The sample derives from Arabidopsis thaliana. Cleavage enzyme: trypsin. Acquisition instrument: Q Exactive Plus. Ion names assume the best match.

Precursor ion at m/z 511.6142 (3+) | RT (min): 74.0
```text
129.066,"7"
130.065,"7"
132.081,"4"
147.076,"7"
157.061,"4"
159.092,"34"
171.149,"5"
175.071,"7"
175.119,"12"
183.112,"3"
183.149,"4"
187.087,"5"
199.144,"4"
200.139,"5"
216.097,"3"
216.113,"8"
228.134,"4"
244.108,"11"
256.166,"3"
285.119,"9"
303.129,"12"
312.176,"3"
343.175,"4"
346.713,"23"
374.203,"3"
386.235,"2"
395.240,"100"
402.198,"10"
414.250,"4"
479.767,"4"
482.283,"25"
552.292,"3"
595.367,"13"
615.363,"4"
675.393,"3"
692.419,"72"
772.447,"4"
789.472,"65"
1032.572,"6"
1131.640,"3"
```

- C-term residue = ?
  Arginine, i.e. R.

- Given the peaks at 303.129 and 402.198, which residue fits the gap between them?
  For a gap of 99.069, the match is valine (V), with residue mass 99.068.

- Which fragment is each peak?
  175.12  y1 +R
312.18  y2 +H
482.28  y4 +GL
595.37  y5 +I
692.42  y6 +P
346.71  y6++
789.47  y7 +P
395.24  y7++
1032.57  y9 +GW
1131.64  y10 +V
175.07  b2 +SS
303.13  b3 +Q
402.20  b4 +V
675.39  y6-NH3
772.45  y7-NH3
479.77  y8-NH3++
157.06  b2-H2O
285.12  b3-H2O
147.08  a2
374.20  a4
171.15  internal VV-CO
199.14  internal VV
200.14  internal QV-CO
216.10  internal SQ
216.11  internal GW-CO
228.13  internal QV
244.11  internal GW
256.17  internal VVG
343.18  internal VGW
615.36  internal PPIGLH
159.09  W immonium

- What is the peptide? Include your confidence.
  1. SSQVVGWPPIGLHR 0.99